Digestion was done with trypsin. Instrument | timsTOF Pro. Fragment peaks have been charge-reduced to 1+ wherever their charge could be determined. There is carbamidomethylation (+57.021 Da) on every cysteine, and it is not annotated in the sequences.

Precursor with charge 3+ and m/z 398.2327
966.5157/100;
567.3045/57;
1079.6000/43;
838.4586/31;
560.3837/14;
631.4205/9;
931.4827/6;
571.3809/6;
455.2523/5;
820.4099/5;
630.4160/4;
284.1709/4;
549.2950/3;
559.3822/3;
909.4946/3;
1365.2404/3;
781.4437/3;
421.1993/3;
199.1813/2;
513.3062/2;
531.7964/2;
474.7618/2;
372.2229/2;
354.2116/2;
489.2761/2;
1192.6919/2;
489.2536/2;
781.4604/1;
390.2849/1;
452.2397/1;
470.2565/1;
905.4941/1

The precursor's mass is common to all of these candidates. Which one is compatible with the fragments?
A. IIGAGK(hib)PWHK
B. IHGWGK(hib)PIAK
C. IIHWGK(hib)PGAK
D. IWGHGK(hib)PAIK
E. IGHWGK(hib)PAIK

A = IIGAGK(hib)PWHK. Matching the b and y ions to the spectrum gives 9 for A, 1 for B, 3 for C, 1 for D and 1 for E.

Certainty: 90%
Fragment matches: {"199.18": "a2", "284.17": "y2", "421.20": "PWH internal", "452.24": "y3-H2O", "455.25": "y7^2+", "470.26": "y3", "531.80": "y9-NH3^2+", "549.30": "y4-H2O", "567.30": "y4", "781.44": "y5", "838.46": "y6", "909.49": "y7", "966.52": "y8", "1079.60": "y9", "1192.69": "precursor"}